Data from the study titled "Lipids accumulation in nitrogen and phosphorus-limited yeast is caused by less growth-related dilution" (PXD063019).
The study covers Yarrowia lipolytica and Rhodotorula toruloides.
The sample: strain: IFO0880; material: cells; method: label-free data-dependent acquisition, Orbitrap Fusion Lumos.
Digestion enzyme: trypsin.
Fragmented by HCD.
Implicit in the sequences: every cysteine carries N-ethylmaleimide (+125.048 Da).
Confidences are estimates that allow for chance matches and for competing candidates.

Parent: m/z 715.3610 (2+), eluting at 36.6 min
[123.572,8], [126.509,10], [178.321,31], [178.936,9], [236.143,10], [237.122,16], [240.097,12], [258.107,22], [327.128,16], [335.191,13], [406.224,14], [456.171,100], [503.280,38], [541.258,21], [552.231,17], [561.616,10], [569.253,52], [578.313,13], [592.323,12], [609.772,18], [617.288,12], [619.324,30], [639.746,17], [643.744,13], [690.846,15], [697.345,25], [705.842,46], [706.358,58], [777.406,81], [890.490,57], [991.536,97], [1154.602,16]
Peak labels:
335.19  y3 +STK
406.22  y4 +A
578.31  y6 +TA
777.41  y8 +AQ
890.49  y9 +L
991.54  y10 +T
1154.60  y11 +Y
619.32  y12-H2O++
258.11  b3-H2O
706.36  precursor-H2O++
Sequence: SSTYTLAQTAASTK - 0.99
Modifications: none | Precursor mass error: -1.5 ppm | Explained intensity: 44% | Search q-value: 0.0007 | Precursor neutral mass: 1428.707 Da